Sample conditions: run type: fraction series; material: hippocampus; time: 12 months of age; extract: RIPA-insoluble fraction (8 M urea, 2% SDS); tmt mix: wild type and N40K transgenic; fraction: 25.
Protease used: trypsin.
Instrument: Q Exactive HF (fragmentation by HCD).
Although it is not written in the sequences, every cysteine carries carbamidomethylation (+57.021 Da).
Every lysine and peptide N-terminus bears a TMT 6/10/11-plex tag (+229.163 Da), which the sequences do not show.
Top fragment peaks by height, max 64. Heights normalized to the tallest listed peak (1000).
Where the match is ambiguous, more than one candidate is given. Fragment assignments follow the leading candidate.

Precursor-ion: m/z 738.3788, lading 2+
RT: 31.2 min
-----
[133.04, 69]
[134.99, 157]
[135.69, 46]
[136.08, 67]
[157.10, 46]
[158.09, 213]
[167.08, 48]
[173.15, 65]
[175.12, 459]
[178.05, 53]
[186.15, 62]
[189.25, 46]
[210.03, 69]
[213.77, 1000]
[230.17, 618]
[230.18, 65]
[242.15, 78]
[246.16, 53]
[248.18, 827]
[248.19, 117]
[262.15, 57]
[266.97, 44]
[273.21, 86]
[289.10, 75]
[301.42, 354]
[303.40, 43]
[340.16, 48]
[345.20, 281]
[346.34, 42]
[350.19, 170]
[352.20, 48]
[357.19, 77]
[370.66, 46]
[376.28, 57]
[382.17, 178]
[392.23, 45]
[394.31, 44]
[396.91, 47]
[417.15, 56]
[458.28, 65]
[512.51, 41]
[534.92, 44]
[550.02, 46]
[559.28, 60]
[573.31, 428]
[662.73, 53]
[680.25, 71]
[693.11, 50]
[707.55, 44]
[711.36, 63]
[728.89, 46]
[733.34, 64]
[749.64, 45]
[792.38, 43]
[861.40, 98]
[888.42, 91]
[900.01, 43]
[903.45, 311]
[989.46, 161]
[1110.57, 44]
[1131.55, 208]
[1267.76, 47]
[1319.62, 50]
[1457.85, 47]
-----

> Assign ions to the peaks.
- imm(C(cam)), 133.04
- y1-NH3, 158.09
- y1, 175.12
- whole tag, 230.17
- y2, 246.16
- b1, 345.20
- y3-NH3, 357.19
- internal CQQ, 417.15
- b2, 458.28
- b3, 573.31
- b4, 733.34
- b5, 861.40
- y7, 903.45
- b6, 989.46
- y9, 1131.55

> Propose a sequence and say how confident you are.
DLDCQQLQAR
Conf.: 0.99

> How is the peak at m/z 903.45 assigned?
m/z 903.45 is identified as y7, representing the last 7 residues (CQQLQAR), charge 1+.

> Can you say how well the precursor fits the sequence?
Calculation gives m/z 738.3773, hence an error of +2.0 ppm.